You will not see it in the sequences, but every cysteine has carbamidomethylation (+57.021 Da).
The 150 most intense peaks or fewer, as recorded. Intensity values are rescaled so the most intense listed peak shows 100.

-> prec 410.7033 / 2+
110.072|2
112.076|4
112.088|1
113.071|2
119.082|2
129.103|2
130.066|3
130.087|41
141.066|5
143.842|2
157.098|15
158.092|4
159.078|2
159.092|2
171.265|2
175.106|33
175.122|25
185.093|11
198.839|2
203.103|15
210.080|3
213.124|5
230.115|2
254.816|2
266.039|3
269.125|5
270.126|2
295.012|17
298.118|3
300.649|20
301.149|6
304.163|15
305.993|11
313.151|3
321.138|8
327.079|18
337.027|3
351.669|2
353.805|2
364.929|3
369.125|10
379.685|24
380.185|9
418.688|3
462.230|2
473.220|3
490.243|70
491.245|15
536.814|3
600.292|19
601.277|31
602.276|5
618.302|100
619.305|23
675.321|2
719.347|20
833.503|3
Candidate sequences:
* TTQWER | confident, 99%
Chemical formula: C35H53N11O12; Error: +5.5 ppm; Explained intensity: 66%; Bonds covered: 5 of 5; Stretches of unproven order: none
Peak identities: 175.122 y1, 304.163 y2, 490.243 y3, 618.302 y4, 719.347 y5, 203.103 b2, 158.092 y1-NH3, 473.220 y3-NH3, 600.292 y4-H2O, 601.277 y4-NH3, 300.649 y4-H2O 2+, 351.669 y5-NH3 2+, 185.093 b2-H2O, 313.151 b3-H2O, 175.106 a2, 230.115 int TQ, 112.088 R-NH3 immonium, 159.092 W immonium, 301.149 y4-H2O 2+ 13C, 491.245 y3 13C, 602.276 y4-NH3 13C, 619.305 y4 13C

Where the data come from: Sampled organism(s): Homo sapiens. The technique used to fragment the peptides was HCD.